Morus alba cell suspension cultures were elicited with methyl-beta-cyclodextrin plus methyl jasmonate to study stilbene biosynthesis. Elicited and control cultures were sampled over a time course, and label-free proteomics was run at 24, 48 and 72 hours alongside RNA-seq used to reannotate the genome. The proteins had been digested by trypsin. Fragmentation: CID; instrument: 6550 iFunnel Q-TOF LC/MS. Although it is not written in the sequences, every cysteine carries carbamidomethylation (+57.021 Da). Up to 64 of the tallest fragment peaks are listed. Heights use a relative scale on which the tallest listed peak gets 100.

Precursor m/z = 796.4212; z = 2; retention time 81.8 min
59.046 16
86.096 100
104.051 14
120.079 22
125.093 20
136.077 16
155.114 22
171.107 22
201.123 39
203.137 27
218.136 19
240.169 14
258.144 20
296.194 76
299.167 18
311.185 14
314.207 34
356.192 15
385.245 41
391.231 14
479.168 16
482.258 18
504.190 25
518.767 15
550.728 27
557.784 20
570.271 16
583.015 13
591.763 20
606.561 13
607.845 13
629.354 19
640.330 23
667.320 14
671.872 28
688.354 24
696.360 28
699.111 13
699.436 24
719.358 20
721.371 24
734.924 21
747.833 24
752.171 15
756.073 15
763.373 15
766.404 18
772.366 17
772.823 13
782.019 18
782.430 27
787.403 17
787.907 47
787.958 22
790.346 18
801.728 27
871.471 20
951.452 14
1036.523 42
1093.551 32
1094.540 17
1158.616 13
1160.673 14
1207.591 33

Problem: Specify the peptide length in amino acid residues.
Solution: It contains 15 residues.

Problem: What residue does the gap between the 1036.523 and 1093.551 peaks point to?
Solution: Difference 57.028, in line with glycine (G) (residue mass 57.021).

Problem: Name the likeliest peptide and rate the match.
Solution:
  VTIANGPAFGCILMK, probability 99%

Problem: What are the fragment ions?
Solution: [(86.096, "immonium L/I"), (296.194, "b3-H2O"), (787.907, "precursor-NH3²⁺"), (1036.523, "y9"), (385.245, "b4"), (201.123, "b2"), (314.207, "b3"), (1207.591, "y11"), (1093.551, "y10"), (696.360, "y13²⁺"), (721.371, "y6"), (120.079, "immonium F"), (871.471, "b9"), (482.258, "b5-NH3"), (356.192, "internal IANG"), (518.767, "y9²⁺"), (104.051, "immonium M")]

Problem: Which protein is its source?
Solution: pyruvate decarboxylase (L484_012030, W9QRW2, Morus notabilis), residues 355 to 369.

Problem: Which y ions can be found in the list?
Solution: y6, y9, y10, y11 and y13.

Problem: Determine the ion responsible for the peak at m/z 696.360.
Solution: The annotation at m/z 696.360 is y13²⁺, which stands for the last 13 residues (IANGPAFGCILMK), charge 2+.

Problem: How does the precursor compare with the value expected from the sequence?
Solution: The expected m/z is 796.4204, making the error +1.0 ppm.